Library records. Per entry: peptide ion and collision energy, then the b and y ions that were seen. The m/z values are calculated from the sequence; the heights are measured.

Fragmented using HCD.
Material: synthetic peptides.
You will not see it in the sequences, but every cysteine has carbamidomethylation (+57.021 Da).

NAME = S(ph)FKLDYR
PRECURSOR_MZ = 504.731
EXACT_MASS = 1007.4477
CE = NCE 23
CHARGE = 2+
m/e	INTENSITY	annotation
175.119	40	y1
338.182	1000	y2
347.698	130	y5++
421.232	340	y6++
453.209	140	y3
556.253	20	b4
566.293	460	y4
671.280	350	b5
694.388	80	y5

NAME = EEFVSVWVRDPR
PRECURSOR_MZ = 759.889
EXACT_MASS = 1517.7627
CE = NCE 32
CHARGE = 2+
m/e	INTENSITY	annotation
175.119	90	y1
259.092	20	b2
272.172	1000	y2
406.161	10	b3
1132.579	10	b9
1247.605	540	b10

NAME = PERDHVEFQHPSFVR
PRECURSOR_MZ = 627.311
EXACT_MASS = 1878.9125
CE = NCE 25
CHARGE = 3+
m/e	INTENSITY	annotation
175.119	110	y1
227.103	20	b2
303.174	80	y5++
318.148	30	b5++
367.683	60	b6++
371.703	170	y6++
383.204	20	b3
432.204	120	b7++
435.733	30	y7++
498.231	70	b4
505.738	120	b8++
508.288	40	y4
509.267	100	y8++
569.767	350	b9++
573.788	40	y9++
605.341	1000	y5
623.322	40	y10++
635.290	70	b5
638.297	560	b10++
686.823	30	b11++
691.852	70	y11++
734.358	50	b6
742.399	200	y6
749.365	20	y12++
853.408	50	b14++
863.401	120	b7
870.458	50	y7
1010.469	90	b8
1017.526	60	y8
1138.528	220	b9
1146.569	30	y9
1275.587	20	b10

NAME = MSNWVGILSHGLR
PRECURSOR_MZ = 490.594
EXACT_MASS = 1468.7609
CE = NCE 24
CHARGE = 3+
m/e	INTENSITY	annotation
175.119	40	y1
219.080	200	b2
241.645	10	y4++
285.161	40	y5++
333.123	80	b3
341.703	80	y6++
345.224	60	y3
398.245	20	y7++
426.756	400	y8++
476.290	480	y9++
482.283	70	y4
519.202	60	b4
569.330	380	y10++
618.270	30	b5
626.352	570	y11++
669.867	1000	y12++
675.292	20	b6
682.399	160	y6
788.376	20	b7
795.484	30	y7
852.505	290	y8
951.573	90	y9

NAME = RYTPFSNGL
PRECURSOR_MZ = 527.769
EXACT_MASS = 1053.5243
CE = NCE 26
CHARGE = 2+
m/e	INTENSITY	annotation
132.102	140	y1
189.123	310	y2
259.640	60	b4++
303.166	90	y3
320.172	80	b2
333.174	40	b5++
376.690	80	b6++
390.198	50	y4
421.219	790	b3
433.711	20	b7++
462.222	420	b8++
518.272	20	b4
537.267	10	y5
634.320	210	y6
665.341	1000	b5
735.367	40	y7
752.373	430	b6
866.416	420	b7
923.437	310	b8